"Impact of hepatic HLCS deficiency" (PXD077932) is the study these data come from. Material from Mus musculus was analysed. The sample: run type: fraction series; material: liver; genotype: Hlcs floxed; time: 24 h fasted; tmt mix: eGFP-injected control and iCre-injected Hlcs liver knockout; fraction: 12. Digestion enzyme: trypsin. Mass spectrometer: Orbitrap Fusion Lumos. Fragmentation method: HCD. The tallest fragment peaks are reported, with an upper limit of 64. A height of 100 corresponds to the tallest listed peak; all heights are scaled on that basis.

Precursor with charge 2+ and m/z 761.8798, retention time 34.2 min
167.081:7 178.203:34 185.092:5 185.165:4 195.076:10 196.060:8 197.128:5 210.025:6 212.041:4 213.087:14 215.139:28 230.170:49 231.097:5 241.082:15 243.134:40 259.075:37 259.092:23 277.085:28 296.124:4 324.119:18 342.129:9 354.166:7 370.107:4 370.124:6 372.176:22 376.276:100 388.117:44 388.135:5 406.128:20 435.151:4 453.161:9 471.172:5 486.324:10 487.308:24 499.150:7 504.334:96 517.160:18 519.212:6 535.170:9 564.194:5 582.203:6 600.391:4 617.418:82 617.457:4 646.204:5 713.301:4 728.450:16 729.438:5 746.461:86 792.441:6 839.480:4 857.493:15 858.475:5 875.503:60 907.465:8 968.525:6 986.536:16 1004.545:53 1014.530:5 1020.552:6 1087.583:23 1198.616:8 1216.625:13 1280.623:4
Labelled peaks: {"y1": 376.276, "y2": 504.334, "y3": 617.418, "y4": 746.461, "y5": 875.503, "y6": 1004.545, "y8": 1280.623, "b2": 243.134, "b3": 372.176, "b4": 519.212, "y2-18": 486.324, "y2-17": 487.308, "y3-17": 600.391, "y4-18": 728.450, "y4-17": 729.438, "y5-18": 857.493, "y5-17": 858.475, "y6-18": 986.536, "y7-64": 1087.583, "y8-64": 1216.625, "b3-18": 354.166, "b6-64": 713.301, "a2": 215.139, "int EE-28": 231.097, "int EE-18": 241.082, "int EM[Oxidation]-18": 259.075, "int EE": 259.092, "int EM[Oxidation]": 277.085, "int EEE-18": 370.124, "int EEM[Oxidation]-18": 388.117, "int EEE": 388.135, "int EEM[Oxidation]": 406.128, "int EEM[Oxidation]E": 535.170, "whole tag": 230.170}
Candidate sequences:
1. IEEM[Oxidation]EEELQK[TMT6plex] (near certain)
Modifications: oxidation on M4 and a TMT 6/10/11-plex tag on K10
Formula: C61[13C]4H108N13[15N]O25S
Calculated monoisotopic mass: 1521.7435 Da
Explained intensity: 80%
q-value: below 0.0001
Protein match: Transport and Golgi organization protein 1 homolog (Mia3, Q8BI84)
Residues: 1600-1609
Residues the ladder does not order: I1-E2